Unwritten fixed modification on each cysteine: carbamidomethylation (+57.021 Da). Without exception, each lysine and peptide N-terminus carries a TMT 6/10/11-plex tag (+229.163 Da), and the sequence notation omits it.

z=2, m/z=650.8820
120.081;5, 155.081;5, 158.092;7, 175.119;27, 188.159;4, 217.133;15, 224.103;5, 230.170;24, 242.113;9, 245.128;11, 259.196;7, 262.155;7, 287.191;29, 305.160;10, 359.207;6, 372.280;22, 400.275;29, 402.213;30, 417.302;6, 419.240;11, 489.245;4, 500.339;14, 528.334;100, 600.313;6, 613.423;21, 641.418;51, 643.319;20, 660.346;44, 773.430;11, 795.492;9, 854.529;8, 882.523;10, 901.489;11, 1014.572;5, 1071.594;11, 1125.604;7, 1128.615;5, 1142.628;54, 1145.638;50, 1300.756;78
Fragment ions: y_1 +R at 175.12 | y_3 +PF at 419.24 | y_6 +PGS at 660.35 | y_7 +I at 773.43 | y_8 +Q at 901.49 | y_9 +I at 1014.57 | b_1 +G at 287.19 | b_2 +I at 400.28 | b_3 +Q at 528.33 | b_4 +I at 641.42 | b_6 +PG at 795.49 | b_7 +S at 882.52 | y_1-NH3 at 158.09 | y_2-NH3 at 305.16 | y_3-NH3 at 402.21 | y_4-NH3 at 489.25 | y_6-NH3 at 643.32 | a_1 at 259.20 | a_2 at 372.28 | a_3 at 500.34 | a_4 at 613.42 | a_7 at 854.53 | prec at 1300.76 | int. PG at 155.08 | int. PF-CO at 217.13 | int. PGS-H2O at 224.10 | int. PGS at 242.11 | int. PF at 245.13 | imm F at 120.08 | intact tag at 230.17
Proposed peptides:
1. GIQIPGSPFR	0.99
PTMs: only the fixed ones
Elemental formula: C57[13C]4H98N15[15N]O15
Calculated mass: 1299.7502 Da
Matched intensity: 80%
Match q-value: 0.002
Precursor neutral mass: 1299.749 Da

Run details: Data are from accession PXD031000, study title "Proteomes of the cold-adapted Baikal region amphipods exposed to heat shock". Experimental condition: organism: Eulimnogammarus cyaneus; material: whole body; mixed conditions: heat shock (24.6 °C, 24 h), control 6 °C before and after exposition, pooled reference. The protein sample was treated with trypsin for digestion. Spectra from Q Exactive. Multiply charged fragments may be listed at their singly charged m/z, since the data were charge-deconvoluted.